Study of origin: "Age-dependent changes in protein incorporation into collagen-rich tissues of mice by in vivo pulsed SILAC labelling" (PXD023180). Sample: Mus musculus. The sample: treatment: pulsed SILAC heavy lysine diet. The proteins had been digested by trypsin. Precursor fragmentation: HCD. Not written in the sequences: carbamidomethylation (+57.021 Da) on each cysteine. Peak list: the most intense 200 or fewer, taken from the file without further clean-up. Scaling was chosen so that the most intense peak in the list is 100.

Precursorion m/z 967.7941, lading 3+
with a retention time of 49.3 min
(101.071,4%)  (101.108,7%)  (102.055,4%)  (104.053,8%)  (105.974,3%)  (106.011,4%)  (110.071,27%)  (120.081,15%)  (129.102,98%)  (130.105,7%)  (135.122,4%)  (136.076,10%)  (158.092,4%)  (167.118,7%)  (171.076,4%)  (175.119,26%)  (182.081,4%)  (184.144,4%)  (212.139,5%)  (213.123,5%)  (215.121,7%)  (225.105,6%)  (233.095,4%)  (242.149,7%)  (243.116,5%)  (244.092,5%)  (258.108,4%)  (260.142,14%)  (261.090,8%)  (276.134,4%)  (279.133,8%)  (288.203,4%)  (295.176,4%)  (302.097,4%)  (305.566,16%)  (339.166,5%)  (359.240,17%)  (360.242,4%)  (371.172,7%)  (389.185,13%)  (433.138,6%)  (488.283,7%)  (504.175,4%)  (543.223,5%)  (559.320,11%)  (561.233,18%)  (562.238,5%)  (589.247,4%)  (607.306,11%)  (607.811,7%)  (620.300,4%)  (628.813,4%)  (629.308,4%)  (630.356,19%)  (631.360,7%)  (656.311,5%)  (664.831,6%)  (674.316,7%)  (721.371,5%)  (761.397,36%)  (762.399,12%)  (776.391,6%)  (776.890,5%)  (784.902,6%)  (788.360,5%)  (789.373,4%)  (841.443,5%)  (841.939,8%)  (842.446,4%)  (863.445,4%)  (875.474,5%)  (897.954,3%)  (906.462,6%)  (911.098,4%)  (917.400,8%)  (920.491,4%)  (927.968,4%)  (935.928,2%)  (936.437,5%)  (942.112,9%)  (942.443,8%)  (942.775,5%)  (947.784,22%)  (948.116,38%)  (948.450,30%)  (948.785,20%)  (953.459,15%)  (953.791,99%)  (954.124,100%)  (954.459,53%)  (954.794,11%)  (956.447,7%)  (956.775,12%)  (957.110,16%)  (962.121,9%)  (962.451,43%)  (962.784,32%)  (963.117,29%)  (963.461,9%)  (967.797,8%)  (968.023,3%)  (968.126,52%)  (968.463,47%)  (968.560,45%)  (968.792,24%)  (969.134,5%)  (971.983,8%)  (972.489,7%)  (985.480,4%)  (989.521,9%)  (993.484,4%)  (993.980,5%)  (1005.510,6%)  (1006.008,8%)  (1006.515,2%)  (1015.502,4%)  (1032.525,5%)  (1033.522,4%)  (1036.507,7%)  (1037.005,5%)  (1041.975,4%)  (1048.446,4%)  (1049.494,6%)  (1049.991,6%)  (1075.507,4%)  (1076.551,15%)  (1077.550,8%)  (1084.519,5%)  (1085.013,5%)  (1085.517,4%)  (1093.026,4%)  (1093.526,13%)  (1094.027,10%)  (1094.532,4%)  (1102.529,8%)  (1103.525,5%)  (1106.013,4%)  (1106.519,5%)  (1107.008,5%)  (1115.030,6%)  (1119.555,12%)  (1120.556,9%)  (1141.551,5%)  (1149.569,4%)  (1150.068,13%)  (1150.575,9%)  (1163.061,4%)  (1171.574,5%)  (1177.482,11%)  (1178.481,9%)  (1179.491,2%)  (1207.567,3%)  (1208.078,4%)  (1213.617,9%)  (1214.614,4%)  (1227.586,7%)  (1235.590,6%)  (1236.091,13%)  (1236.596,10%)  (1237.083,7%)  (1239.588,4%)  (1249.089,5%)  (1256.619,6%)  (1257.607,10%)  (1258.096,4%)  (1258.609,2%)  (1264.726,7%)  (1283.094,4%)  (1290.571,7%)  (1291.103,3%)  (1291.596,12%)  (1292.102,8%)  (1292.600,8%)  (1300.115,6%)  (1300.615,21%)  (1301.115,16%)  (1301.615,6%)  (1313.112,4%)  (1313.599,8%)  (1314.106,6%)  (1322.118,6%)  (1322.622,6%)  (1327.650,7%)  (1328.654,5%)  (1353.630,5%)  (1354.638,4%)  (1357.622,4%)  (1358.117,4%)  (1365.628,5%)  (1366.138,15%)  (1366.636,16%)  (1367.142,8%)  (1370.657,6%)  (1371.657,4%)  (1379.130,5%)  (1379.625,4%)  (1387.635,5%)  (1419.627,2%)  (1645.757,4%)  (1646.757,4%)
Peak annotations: 175.12 -> y1 +R, 288.20 -> y2 +L, 359.24 -> y3 +A, 488.28 -> y4 +E, 559.32 -> y5 +A, 630.36 -> y6 +A, 761.40 -> y7 +M, 1032.53 -> y9 +NR(+0.98), 1119.56 -> y10 +S, 1256.62 -> y11 +H, 628.81 -> y11^2+, 1370.66 -> y12 +N, 260.14 -> b2 +KM, 389.19 -> b3 +E, 561.23 -> b5 +GD, 674.32 -> b6 +L, 788.36 -> b7 +N, 917.40 -> b8 +E, 1048.45 -> b9 +M, 1177.48 -> b10 +E, 589.25 -> b10^2+, 1290.57 -> b11 +I, 1645.76 -> b14 +QLN, 158.09 -> y1-NH3, 1015.50 -> y9-NH3, 1102.53 -> y10-NH3, 1239.59 -> y11-NH3, 620.30 -> y11-NH3^2+, 1353.63 -> y12-NH3, 1106.01 -> y19-NH3^2+, 1313.11 -> y23-NH3^2+, 243.12 -> b2-NH3, 371.17 -> b3-H2O, 543.22 -> b5-H2O, 656.31 -> b6-H2O, 101.11 -> a1, 962.12 -> p-NH3^3+, 967.80 -> p^3+, 302.10 -> int EGD, 433.14 -> int MEGD, 504.18 -> int NEME, 101.07 -> Q immonium, 102.06 -> E immonium, 104.05 -> M immonium, 110.07 -> H immonium, 360.24 -> y3 M+1, 562.24 -> b5 M+1, 631.36 -> y6 M+1, 762.40 -> y7 M+1, 1033.52 -> y9 M+1, 1103.53 -> y10-NH3 M+1, 1106.52 -> y19-NH3^2+ M+1, 1120.56 -> y10 M+1, 1178.48 -> b10 M+1, 1179.49 -> b10 M+2, 1354.64 -> y12-NH3 M+1, 1371.66 -> y12 M+1, 1646.76 -> b14 M+1
First choice: KMEGDLNEMEIQLNHSNR(+0.98)MAAEALR, high, 99%
Formula: C118H197N37O42S3 | Mass error: +0.9 ppm | Matched intensity: 23% | Bond coverage: 20 of 24 | Order not fixed by the main ion series: K1-M2, G4-D5, Q12-L13, N17-R18